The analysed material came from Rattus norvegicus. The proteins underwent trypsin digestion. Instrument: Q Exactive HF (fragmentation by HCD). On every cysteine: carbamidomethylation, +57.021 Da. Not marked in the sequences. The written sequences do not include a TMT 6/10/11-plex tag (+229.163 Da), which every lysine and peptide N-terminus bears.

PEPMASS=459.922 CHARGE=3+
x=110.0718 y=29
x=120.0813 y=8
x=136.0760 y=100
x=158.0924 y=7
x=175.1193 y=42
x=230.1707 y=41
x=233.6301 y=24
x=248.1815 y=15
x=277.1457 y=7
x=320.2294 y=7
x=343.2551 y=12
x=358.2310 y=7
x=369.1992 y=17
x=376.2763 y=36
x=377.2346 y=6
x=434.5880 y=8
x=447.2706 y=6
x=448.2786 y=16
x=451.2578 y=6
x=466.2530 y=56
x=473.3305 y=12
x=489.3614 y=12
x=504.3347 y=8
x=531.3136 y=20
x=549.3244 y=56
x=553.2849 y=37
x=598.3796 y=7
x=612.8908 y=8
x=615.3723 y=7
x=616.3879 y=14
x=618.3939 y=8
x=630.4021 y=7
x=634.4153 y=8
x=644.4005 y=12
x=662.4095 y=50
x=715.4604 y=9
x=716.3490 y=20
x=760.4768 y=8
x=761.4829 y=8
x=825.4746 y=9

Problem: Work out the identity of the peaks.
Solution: 175.1193 is y1, 369.1992 is y3, 466.2530 is y4, 233.6301 is y4^2, 553.2849 is y5, 277.1457 is y5^2, 716.3490 is y6, 448.2786 is b2, 549.3244 is b3, 662.4095 is b4, 825.4746 is b5, 158.0924 is y1-NH3, 531.3136 is b3-H2O, 644.4005 is b4-H2O, 634.4153 is a4, 110.0718 is Imm-H, 120.0813 is Imm-F, 136.0760 is Imm-Y, 230.1707 is whole tag

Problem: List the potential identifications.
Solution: FATLYSPGHR
Confidence in the match: confident
Not ruled out: none

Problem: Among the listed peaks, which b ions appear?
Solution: b2, b3, b4 and b5.

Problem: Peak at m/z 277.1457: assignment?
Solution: m/z 277.1457: y5^2, the last 5 residues (SPGHR), charge 2+.

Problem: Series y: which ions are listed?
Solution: y1, y3, y4, y5 and y6.

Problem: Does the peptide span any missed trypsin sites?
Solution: Zero missed sites.